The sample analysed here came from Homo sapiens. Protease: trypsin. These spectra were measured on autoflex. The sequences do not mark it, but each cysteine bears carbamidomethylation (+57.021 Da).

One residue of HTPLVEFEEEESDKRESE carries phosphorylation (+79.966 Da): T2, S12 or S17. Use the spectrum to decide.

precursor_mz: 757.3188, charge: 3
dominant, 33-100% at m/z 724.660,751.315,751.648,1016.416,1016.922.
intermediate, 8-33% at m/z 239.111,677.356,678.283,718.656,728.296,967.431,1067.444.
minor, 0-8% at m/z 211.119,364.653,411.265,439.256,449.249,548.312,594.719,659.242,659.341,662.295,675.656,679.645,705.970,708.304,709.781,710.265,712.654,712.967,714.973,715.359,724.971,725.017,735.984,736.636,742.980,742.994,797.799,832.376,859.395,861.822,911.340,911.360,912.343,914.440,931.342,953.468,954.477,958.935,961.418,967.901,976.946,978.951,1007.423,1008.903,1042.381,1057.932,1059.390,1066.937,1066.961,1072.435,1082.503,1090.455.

HTPLVEFEEEESDKRES[Phospho]E, with S17 as the site. y5++ at 364.653 and y5 at 728.296: consistent with S17, not with S12. What is seen for b2 at 239.111, b6 at 677.356 and y16++ at 1016.416 fits S17 and does not fit T2.

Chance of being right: 95%
Explained peaks:
ion	m/z
y5	728.296
y5++	364.653
y8	1059.390
y9++	594.719
y10++	659.242
y13++	861.822
y14++	911.360
y15++	967.901
y16++	1016.416
y17++	1066.961
b2	239.111
b4	449.249
b5	548.312
b6	677.356
b8	953.468
b9	1082.503
y7-H3PO4	832.376
y7-H2O	912.343
y8-H3PO4	961.418
y8-NH3	1042.381
y9-H3PO4	1090.455
y16-H3PO4++	967.431
y16-H2O++	1007.423
y17-H2O++	1057.932
b6-H2O	659.341
a2	211.119
p-H3PO4+++	724.660
p-H2O+++	751.315
p-NH3+++	751.648
PLVE internal	439.256
PLVEFE internal	715.359
y16++ isotope	1016.922